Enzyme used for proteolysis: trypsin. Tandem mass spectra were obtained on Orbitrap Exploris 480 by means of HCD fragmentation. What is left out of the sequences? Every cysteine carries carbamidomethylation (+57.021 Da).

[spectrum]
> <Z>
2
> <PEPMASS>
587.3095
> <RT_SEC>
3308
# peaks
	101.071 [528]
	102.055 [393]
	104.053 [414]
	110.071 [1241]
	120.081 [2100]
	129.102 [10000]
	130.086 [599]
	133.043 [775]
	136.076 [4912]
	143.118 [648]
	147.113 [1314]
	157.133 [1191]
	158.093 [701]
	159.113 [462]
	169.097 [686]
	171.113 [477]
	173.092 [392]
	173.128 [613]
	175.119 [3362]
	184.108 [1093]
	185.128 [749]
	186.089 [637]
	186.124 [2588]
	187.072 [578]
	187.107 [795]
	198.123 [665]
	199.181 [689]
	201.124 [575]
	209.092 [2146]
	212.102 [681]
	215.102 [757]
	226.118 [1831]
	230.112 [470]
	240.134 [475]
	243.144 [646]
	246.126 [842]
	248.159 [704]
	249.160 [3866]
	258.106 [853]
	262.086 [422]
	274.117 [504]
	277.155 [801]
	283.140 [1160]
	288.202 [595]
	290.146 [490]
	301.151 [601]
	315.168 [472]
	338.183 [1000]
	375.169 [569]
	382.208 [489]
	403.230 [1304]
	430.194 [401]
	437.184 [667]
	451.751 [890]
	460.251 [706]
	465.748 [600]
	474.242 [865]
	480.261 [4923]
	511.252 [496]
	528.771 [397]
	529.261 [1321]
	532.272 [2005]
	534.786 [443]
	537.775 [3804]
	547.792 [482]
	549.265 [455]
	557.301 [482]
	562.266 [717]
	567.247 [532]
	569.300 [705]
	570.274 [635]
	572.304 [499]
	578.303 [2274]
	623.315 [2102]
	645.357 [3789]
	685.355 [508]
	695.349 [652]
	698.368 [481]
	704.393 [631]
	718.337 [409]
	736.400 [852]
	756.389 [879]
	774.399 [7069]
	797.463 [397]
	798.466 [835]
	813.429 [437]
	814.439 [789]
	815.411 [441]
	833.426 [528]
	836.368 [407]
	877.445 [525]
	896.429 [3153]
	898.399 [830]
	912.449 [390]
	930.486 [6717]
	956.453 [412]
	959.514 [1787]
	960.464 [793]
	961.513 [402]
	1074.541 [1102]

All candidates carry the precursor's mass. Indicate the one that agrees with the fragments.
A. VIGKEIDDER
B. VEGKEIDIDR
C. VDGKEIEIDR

Answer: C
Matched b and y ions stand at 3 for A, 5 for B and 13 for C.

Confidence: 99%
Explained peaks: 102.055 is imm. E, 158.093 is y1-NH3, 175.119 is y1, 187.107 is a2, 215.102 is b2, 290.146 is y2, 301.151 is internal DGK, 315.168 is internal GKE, 382.208 is b4-H2O, 403.230 is y3, 430.194 is internal DGKE, 451.751 is y7^2, 480.261 is y8^2, 511.252 is b5-H2O, 528.771 is y9-H2O^2, 529.261 is b5, 532.272 is y4, 537.775 is y9^2, 578.303 is precursor-H2O^2, 645.357 is y5, 756.389 is y6-H2O, 774.399 is y6, 959.514 is y8, 1074.541 is y9